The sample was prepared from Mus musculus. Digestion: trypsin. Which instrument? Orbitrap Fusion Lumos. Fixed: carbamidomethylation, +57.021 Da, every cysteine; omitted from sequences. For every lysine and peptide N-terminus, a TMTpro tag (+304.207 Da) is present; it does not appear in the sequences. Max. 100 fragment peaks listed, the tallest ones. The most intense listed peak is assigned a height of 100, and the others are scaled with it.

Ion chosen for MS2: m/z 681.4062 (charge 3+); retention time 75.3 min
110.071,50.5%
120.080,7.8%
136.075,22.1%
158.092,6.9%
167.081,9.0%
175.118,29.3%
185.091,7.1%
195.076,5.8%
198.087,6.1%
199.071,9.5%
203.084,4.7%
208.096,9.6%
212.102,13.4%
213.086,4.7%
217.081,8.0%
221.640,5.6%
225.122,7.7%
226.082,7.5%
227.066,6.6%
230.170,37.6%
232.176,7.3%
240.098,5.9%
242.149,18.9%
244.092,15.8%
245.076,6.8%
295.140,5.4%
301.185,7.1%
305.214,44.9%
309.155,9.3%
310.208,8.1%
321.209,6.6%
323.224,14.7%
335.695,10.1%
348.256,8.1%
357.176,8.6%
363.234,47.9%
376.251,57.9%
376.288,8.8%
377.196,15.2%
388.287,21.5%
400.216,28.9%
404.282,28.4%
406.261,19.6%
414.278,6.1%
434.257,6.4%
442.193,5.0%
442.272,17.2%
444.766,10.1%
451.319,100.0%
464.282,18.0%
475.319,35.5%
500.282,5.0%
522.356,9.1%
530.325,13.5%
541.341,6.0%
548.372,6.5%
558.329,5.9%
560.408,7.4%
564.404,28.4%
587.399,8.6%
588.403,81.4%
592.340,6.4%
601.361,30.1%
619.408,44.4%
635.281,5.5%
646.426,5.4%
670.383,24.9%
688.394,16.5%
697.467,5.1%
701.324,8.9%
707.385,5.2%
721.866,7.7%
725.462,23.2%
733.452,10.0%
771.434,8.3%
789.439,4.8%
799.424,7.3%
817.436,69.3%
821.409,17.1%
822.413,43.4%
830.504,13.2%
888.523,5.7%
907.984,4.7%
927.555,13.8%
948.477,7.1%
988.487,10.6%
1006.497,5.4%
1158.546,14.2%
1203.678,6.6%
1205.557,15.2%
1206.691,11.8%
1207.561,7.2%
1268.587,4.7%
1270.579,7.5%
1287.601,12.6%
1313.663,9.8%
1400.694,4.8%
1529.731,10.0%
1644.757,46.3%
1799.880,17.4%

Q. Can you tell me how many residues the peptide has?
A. It has 13 residues.

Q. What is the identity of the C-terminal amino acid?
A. Lysine, i.e. K.

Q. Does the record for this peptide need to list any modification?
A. No reportable modification.

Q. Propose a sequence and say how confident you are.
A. VAIHYINPPNPAK
Posterior probability: 0.99

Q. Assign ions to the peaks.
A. 110.071 = imm(H) | 136.075 = imm(Y) | 305.214 = cleaved tag | 309.155 = int(NPP) | 310.208 = y3++ | 363.234 = b4++ | 376.288 = a1 | 404.282 = b1 | 444.766 = b5++ | 451.319 = y1 | 464.282 = y6++ | 475.319 = b2 | 522.356 = y2 | 558.329 = b7++ | 560.408 = a3 | 588.403 = b3 | 619.408 = y3 | 697.467 = a4 | 725.462 = b4 | 733.452 = y4 | 830.504 = y5 | 888.523 = b5 | 927.555 = y6